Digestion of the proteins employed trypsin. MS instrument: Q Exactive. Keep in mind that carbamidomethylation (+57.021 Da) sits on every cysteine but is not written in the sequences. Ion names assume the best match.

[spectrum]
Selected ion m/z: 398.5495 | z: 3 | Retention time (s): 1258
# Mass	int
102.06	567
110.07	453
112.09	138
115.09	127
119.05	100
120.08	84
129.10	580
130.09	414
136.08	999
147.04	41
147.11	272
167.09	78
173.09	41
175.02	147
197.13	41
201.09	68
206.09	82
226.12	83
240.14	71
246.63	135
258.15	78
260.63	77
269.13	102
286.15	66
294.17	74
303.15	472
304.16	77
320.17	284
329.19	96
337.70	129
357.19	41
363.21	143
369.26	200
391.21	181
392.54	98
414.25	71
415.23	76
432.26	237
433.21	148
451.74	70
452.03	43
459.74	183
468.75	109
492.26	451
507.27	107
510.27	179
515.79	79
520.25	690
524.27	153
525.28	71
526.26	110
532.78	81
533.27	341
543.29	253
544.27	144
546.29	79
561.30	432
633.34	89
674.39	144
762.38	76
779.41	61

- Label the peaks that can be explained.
  147.11,y1 +K
432.26,y3 +RE
561.30,y4 +E
674.39,y5 +L
337.70,y5^2
515.79,y8^2 +RAE
320.17,b2 +YR
391.21,b3 +A
520.25,b4 +E
260.63,b4^2
633.34,b5 +L
762.38,b6 +E
459.74,b7^2 +R
524.27,b8^2 +E
129.10,y1-18
130.09,y1-17
258.15,y2-18
414.25,y3-18
415.23,y3-17
543.29,y4-18
544.27,y4-17
507.27,y8-17^2
303.15,b2-17
363.21,a3
492.26,a4
392.54,precursor-18^3
173.09,int. AE-28
201.09,int. AE
286.15,int. ER
357.19,int. RAE
102.06,E immonium
112.09,R-17 immonium
136.08,Y immonium

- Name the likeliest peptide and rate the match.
  YRAELEREK
P(correct): 99%

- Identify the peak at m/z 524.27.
  m/z 524.27 is assigned as b8^2, that is, the first 8 residues (YRAELERE), charge 2+.